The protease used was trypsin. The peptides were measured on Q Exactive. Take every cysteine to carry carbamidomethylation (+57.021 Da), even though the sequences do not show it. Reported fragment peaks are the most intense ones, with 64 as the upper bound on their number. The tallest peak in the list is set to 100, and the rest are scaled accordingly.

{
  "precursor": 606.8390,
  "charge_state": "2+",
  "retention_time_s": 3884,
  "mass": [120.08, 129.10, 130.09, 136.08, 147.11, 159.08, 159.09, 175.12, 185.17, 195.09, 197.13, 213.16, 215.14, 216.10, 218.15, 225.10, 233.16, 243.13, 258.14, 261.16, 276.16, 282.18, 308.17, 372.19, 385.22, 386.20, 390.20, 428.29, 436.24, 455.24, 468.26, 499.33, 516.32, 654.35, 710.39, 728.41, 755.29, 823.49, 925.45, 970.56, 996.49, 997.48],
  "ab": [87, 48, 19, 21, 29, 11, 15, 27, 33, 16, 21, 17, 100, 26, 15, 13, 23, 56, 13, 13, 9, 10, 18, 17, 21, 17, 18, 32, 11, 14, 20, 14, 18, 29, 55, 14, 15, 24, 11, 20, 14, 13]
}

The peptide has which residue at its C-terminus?
K = lysine.

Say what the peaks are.
147.11 (y1 +K), 516.32 (y4 +IQQ), 710.39 (y6 +GH), 823.49 (y7 +L), 970.56 (y8 +F), 243.13 (b2 +EL), 390.20 (b3 +F), 129.10 (y1-H2O), 130.09 (y1-NH3), 258.14 (y2-NH3), 385.22 (y3-H2O), 386.20 (y3-NH3), 372.19 (b3-H2O), 215.14 (a2), 195.09 (int GH), 233.16 (int LF-CO), 261.16 (int LF), 308.17 (int LGH), 455.24 (int FLGH), 120.08 (immonium F)

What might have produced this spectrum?
* ELFLGHIQQK (confidence 0.99)